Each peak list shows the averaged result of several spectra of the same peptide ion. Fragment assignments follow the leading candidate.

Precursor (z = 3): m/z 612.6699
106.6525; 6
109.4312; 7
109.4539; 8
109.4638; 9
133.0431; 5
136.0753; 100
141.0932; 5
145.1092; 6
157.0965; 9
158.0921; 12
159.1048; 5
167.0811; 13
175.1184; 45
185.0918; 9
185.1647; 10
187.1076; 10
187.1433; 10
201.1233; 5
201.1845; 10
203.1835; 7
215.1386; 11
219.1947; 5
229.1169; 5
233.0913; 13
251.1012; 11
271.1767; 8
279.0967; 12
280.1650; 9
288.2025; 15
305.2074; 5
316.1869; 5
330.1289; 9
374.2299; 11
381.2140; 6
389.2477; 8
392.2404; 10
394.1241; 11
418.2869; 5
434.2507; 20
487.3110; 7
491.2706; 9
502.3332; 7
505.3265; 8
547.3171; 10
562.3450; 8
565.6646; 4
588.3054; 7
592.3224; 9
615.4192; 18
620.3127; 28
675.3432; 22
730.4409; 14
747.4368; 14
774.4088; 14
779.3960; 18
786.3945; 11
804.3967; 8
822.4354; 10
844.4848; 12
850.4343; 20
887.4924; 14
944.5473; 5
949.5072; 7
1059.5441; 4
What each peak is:
C(cam) immonium 133.0431
y1-NH3 158.0921
y1 175.1184
y2-NH3 271.1767
y2 288.2025
cleaved tag 305.2074
b1 392.2404
b2-H2O 487.3110
b2 505.3265
b3 562.3450
y5 588.3054
y6 675.3432
y7 774.4088
b5 779.3960
a6 822.4354
b6 850.4343
y8 887.4924
b7 949.5072
Candidates, best first:
* [+304.2054]-SLGC[+57.0215]GAVLVSGNELR | 99%
Monoisotopic mass: 1834.9878 Da | Intensity explained: 31% | Backbone bonds with an ion: 11 of 14 | Residues the ladder does not order: C4-G5, G11-E13

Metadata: organism=Arabidopsis thaliana. Fragmentation = HCD.